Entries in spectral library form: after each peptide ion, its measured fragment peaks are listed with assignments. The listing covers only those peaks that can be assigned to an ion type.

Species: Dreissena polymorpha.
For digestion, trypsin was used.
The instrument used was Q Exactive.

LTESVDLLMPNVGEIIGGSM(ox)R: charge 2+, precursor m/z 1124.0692
171.112	2	internal-IG
175.119	14	y(1)
187.144	2	a(2)
197.128	11	b(2)-H2O
199.179	2	internal-LL-CO
201.123	13	internal-DL-CO
215.139	9	b(2)
227.174	3	internal-LL
229.118	7	internal-DL
243.135	3	internal-EI
326.172	10	b(3)-H2O
342.202	11	internal-DLL
459.228	4	y(5)-CH4SO
512.270	3	b(5)-H2O
523.227	7	y(5)
627.299	9	b(6)-H2O
636.310	8	y(6)
645.307	7	b(6)
749.392	2	y(7)
758.391	10	b(7)
853.456	7	b(8)-H2O
871.468	14	b(8)
935.458	11	y(9)
970.523	2	y(10)-CH4SO
1181.626	100	y(12)-CH4SO
1245.625	82	y(12)
1312.670	44	b(12)
1376.661	36	y(13)
1425.752	22	y(14)-CH4SO
1489.747	13	y(14)
1538.829	9	y(15)-CH4SO
Certainty: 99%